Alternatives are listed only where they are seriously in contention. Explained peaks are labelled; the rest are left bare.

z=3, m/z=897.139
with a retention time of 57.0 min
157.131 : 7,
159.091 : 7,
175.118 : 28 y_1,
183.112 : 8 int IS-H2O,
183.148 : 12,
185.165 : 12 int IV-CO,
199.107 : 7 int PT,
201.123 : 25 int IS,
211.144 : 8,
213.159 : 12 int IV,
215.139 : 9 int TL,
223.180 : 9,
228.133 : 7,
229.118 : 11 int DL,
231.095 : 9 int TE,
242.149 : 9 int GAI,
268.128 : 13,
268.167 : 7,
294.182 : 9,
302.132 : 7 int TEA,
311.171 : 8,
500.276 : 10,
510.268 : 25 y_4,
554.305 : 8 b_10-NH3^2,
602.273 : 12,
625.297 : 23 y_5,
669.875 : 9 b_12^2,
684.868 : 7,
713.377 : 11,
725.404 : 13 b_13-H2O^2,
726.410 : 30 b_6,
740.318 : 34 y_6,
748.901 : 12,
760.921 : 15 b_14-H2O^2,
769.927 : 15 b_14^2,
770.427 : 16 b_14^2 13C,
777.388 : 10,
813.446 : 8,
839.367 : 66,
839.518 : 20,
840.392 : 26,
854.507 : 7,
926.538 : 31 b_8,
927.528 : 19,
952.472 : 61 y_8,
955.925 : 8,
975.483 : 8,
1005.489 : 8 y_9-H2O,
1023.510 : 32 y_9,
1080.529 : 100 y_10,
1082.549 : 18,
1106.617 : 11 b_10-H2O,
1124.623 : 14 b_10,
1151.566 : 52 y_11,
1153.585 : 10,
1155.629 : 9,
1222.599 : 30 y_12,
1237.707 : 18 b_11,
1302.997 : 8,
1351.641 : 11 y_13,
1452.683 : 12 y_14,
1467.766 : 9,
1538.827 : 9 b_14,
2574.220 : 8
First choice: LRDLIDISPTLTEAAGAIVDDSFTR
Match confidence: firm, 98%
Modified residues: none
Molecular formula: C117H193N31O41
Calculated mass: 2688.3970 Da
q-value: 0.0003
From protein: Glycerol-3-phosphate acyltransferase 3 (LOC104222866, A0A1U7W1J6)
Residues: 36-60
Stretches of unproven order: L1-D6, I7-S8, P9-T10, I18-V19, S22-T24

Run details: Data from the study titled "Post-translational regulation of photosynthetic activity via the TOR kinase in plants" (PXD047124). In terms of species, the sample is from Nicotiana benthamiana. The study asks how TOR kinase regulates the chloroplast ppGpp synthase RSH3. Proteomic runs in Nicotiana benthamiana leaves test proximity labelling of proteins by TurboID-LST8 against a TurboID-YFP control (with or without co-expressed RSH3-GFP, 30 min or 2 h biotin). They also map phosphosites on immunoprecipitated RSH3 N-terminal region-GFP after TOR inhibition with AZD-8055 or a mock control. Agroinfiltrated leaves; biotin-labelled proteins enriched on streptavidin beads, or GFP-fusions immunoprecipitated with anti-GFP nanobody beads; on-bead or S-trap trypsin digestion; C18 nanoLC, Q Exactive Plus positive mode, top-10 DDA. The sample: material: leaf; treatment: biotin labelling; time: 2 h; extract: streptavidin enrichment of biotinylated proteins. The proteins had been digested by trypsin. Acquired with HCD fragmentation.